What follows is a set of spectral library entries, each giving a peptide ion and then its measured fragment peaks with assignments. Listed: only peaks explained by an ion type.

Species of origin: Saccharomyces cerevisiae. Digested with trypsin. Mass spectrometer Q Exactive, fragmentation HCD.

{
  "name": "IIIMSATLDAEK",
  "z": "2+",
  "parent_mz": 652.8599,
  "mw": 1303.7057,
  "mass": [129.102, 130.086, 147.113, 199.180, 217.136, 227.175, 245.132, 340.259, 347.192, 462.217, 575.306, 676.351, 747.388, 816.408, 834.417, 947.443, 965.459, 1060.523, 1078.541],
  "height": [80, 20, 69, 999, 170, 841, 69, 156, 91, 112, 47, 105, 122, 27, 556, 22, 447, 27, 528],
  "label": ["y1-H2O", "y1-NH3", "y1", "a2", "internal IM-CO", "b2", "internal IM", "b3", "y3", "y4", "y5", "y6", "y7", "y8-H2O", "y8", "y9-H2O", "y9", "y10-H2O", "y10"]
}
ID confidence: 99%

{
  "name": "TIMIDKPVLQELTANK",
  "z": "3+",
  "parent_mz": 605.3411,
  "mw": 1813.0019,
  "mass": [129.102, 130.086, 147.112, 187.143, 197.127, 215.138, 244.128, 261.155, 332.193, 346.179, 360.157, 433.240, 546.320, 556.817, 620.864, 675.366, 678.382, 680.396, 800.438, 803.419, 916.510, 1095.609, 1112.629, 1355.752],
  "height": [266, 33, 47, 999, 39, 262, 188, 61, 43, 38, 47, 55, 44, 24, 38, 60, 31, 26, 72, 41, 49, 34, 263, 27],
  "label": ["y1-H2O", "y1-NH3", "y1", "a2", "b2-H2O", "b2", "y2-NH3", "y2", "y3", "b3", "internal MID", "y4", "y5", "y10++", "y11++", "y6", "y12++", "internal PVLQEL", "y14++", "y7", "y8", "y10-NH3", "y10", "y12"]
}
ID confidence: 99%

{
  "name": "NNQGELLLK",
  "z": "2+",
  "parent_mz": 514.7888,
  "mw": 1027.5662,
  "mass": [84.045, 84.081, 86.097, 87.056, 101.071, 129.102, 130.086, 147.113, 212.066, 229.093, 260.197, 357.152, 373.280, 672.427, 783.461, 800.485],
  "height": [90, 964, 999, 235, 173, 845, 226, 829, 345, 281, 373, 90, 95, 466, 105, 178],
  "label": ["imm E-H2O", "imm K-NH3", "imm L/I", "a1", "imm Q", "y1-H2O", "y1-NH3", "y1", "b2-NH3", "b2", "y2", "b3", "y3", "y6", "y7-NH3", "y7"]
}
ID confidence: 99%